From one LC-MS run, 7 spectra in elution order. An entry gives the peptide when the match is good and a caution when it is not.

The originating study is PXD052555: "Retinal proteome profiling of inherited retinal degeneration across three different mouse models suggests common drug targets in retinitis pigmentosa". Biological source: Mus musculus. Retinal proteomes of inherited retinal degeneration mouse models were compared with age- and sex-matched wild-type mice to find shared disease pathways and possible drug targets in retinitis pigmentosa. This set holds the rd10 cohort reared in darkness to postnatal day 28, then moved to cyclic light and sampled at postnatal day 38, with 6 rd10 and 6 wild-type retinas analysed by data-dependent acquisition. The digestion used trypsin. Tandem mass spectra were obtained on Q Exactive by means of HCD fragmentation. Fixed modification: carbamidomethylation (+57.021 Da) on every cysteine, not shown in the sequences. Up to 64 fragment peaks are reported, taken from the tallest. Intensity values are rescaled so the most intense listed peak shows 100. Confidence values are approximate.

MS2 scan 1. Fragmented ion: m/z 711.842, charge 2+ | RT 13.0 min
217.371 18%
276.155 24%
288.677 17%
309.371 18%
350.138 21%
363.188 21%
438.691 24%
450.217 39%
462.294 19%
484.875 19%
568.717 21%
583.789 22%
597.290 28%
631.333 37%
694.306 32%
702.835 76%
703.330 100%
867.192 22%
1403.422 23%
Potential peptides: no confident match

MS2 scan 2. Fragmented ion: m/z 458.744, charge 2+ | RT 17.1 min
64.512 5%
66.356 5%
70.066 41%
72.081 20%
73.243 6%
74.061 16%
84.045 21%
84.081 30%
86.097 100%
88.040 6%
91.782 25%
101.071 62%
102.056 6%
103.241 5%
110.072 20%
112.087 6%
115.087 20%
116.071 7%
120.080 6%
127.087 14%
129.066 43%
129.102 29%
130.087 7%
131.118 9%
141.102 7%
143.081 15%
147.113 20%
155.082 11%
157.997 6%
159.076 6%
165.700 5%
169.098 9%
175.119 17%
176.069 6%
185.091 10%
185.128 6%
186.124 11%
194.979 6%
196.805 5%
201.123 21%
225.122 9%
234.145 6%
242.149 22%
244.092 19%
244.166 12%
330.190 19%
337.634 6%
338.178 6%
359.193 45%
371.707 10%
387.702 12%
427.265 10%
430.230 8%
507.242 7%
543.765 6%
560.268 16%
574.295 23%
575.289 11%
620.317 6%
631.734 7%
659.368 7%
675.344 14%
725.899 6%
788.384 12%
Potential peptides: not identified

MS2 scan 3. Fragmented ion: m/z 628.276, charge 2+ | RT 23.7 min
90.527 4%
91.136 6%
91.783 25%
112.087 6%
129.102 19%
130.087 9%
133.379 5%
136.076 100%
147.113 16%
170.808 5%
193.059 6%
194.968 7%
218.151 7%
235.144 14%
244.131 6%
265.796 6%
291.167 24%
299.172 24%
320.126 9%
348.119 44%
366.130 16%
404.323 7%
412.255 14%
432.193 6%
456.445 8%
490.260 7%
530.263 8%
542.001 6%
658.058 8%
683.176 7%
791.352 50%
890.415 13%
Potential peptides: unidentified

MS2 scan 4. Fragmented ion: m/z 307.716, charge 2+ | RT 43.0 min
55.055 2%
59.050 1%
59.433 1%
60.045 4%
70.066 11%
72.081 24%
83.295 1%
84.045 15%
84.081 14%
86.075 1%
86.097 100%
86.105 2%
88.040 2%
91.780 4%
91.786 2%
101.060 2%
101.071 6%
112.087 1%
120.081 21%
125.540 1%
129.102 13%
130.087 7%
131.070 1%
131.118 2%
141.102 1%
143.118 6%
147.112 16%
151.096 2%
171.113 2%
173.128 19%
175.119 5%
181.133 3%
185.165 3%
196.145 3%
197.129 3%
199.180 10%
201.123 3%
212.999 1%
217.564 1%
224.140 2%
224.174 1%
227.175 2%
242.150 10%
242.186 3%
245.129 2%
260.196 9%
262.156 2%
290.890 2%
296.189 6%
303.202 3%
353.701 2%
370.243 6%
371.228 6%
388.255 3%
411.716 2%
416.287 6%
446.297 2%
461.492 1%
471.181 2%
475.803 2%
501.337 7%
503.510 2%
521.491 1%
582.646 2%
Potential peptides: no peptide assigned

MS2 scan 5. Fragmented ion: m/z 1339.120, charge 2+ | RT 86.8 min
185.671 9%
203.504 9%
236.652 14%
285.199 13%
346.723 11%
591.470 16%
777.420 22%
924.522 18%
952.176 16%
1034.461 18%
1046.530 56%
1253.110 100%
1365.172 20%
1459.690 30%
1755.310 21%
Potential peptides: no peptide assigned

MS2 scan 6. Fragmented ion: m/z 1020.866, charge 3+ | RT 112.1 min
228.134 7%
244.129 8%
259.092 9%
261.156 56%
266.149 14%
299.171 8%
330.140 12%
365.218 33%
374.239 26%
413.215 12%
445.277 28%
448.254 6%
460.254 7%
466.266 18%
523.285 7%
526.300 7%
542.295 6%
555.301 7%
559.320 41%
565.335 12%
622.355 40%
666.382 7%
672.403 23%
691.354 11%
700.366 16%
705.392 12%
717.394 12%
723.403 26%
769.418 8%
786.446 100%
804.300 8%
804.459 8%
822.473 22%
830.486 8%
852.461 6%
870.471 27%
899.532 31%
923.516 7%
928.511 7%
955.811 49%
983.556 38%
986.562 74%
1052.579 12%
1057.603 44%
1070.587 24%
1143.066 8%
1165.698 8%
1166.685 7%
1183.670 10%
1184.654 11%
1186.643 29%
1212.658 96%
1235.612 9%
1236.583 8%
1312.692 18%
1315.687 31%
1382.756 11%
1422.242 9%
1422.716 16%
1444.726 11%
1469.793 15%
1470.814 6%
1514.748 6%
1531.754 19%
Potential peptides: not identified

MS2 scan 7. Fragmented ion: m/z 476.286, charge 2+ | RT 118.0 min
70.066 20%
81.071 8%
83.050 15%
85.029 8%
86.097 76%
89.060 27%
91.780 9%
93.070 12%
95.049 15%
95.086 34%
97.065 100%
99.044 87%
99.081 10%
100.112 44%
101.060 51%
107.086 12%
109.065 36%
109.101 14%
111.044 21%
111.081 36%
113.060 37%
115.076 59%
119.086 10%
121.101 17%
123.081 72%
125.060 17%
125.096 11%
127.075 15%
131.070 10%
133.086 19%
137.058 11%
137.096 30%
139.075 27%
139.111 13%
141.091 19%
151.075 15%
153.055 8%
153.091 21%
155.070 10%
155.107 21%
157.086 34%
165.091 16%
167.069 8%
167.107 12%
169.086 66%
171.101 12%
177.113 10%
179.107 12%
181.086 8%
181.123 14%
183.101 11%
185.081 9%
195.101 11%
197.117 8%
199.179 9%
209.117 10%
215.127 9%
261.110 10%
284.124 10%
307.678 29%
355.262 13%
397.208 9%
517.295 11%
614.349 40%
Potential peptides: unidentified